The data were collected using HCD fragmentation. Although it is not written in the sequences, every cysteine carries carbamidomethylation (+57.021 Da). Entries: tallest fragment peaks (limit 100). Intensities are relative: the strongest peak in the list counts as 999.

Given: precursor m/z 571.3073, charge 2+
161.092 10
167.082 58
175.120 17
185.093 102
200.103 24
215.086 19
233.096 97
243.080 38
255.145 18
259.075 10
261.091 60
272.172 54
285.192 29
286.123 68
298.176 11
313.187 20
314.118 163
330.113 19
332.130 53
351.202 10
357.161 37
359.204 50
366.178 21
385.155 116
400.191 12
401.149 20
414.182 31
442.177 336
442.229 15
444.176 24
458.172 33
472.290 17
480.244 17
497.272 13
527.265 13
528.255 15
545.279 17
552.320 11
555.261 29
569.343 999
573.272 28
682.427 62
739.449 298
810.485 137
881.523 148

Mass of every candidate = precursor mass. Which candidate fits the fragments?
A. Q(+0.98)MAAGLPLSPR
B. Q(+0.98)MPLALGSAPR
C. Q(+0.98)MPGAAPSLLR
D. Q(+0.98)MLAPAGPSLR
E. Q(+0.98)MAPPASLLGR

Pick A, Q(+0.98)MAAGLPLSPR. A count of matched b and y ions gives 12 for A, 4 for B, 3 for C, 4 for D and 5 for E.

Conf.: near certain
Fragment assignments:
int SP-18: 167.082
y1: 175.120
int SP: 185.093
int AAG: 200.103
a2: 233.096
b2-18: 243.080
y2-17: 255.145
b2: 261.091
y2: 272.172
int PLS: 298.176
int AAGL: 313.187
b3-18: 314.118
b3: 332.130
y3: 359.204
b4-18: 385.155
b5-18: 442.177
y4: 472.290
a6: 545.279
y5-17: 552.320
b6-18: 555.261
y5: 569.343
b6: 573.272
y6: 682.427
y7: 739.449
y8: 810.485
y9: 881.523